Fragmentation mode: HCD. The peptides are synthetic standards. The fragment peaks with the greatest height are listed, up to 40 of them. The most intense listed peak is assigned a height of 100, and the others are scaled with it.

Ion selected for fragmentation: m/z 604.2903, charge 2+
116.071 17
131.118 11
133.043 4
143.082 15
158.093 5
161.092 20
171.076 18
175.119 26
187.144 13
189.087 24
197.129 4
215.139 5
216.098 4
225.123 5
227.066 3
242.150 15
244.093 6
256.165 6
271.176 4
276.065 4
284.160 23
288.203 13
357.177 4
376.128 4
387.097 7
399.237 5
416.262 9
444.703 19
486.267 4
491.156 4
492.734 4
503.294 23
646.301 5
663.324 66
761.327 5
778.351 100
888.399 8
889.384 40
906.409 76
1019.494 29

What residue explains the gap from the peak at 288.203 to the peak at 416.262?
The separation is 128.059, consistent with glutamine (Q) at residue mass 128.059.

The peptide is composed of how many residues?
It has 10 residues.

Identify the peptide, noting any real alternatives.
STLQDC[+57.0215]SQLR, very strong, 99%

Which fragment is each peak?
- y1, 175.119
- y2, 288.203
- y3, 416.262
- y4, 503.294
- y5, 663.324
- y6, 778.351
- y7, 906.409
- y8, 1019.494
- b2, 189.087
- y1-NH3, 158.093
- y2-NH3, 271.176
- y3-NH3, 399.237
- y4-NH3, 486.267
- y5-NH3, 646.301
- y6-NH3, 761.327
- y7-H2O, 888.399
- y7-NH3, 889.384
- y7-H2O^2, 444.703
- b2-H2O, 171.076
- b3-H2O, 284.160
- a2, 161.092
- internal TL-CO, 187.144
- internal TL-H2O, 197.129
- internal TL, 215.139
- internal SQ, 216.098
- internal LQ, 242.150
- internal QD, 244.093
- internal DC[+57.0215], 276.065
- internal LQD, 357.177
- internal C[+57.0215]SQ, 376.128
- internal QDC[+57.0215]S, 491.156
- C(cam) immonium, 133.043